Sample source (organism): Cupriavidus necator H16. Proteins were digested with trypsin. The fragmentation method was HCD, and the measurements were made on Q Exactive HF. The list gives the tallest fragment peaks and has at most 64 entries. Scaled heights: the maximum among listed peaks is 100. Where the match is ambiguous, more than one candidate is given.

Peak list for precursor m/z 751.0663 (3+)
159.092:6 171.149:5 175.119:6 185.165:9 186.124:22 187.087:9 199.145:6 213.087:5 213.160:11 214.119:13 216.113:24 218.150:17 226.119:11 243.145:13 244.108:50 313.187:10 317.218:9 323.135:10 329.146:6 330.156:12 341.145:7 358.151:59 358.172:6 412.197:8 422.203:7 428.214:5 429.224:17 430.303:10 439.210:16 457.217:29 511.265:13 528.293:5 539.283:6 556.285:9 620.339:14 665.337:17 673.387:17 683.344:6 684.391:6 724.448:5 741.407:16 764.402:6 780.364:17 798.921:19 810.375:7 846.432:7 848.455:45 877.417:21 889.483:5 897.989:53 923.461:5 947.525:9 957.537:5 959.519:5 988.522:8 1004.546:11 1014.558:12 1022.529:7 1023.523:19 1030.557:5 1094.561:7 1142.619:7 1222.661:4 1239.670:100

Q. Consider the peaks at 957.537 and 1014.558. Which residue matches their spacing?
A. Gap: 57.021 | Match: glycine (G) | Residue mass: 57.021

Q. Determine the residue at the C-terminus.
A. Lysine, K.

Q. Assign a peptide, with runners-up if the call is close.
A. GWNVVVDNKPGAGGNIGADIVAK (prob. 0.95)

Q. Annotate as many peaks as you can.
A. 1239.670 y14 | 358.151 b3 | 897.989 y19²⁺ | 244.108 b2 | 848.455 y18²⁺ | 457.217 b4 | 216.113 a2 | 186.124 internal NV-CO | 798.921 y17²⁺ | 673.387 y7 | 218.150 y2 | 429.224 a4 | 741.407 y16²⁺ | 439.210 b4-H2O | 620.339 y14²⁺ | 243.145 internal NK | 214.119 internal NV | 330.156 a3 | 1014.558 y11 | 226.119 internal PGA | 1004.546 y21²⁺ | 213.160 internal IV | 430.303 y4 | 313.187 internal NVV | 317.218 y3 | 947.525 y20²⁺ | 185.165 internal IV-CO | 556.285 b5 | 1142.619 y13 | 159.092 imm W | 684.391 y15²⁺ | 329.146 internal VDN | 199.145 internal VV | 358.172 internal DNK | 889.483 y19-NH3²⁺ | 428.214 internal VVDN | 171.149 internal VV-CO | 528.293 a5 | 957.537 y10

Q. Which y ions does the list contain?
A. y2, y3, y4, y7, y10, y11, y13, y14, y15, y16, y17, y18, y19, y20 and y21.

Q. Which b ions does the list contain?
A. b2, b3, b4 and b5.

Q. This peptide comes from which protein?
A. Probable extra-cytoplasmic solute receptor (H16_A3285, Q0K6L2), residues 64 to 86.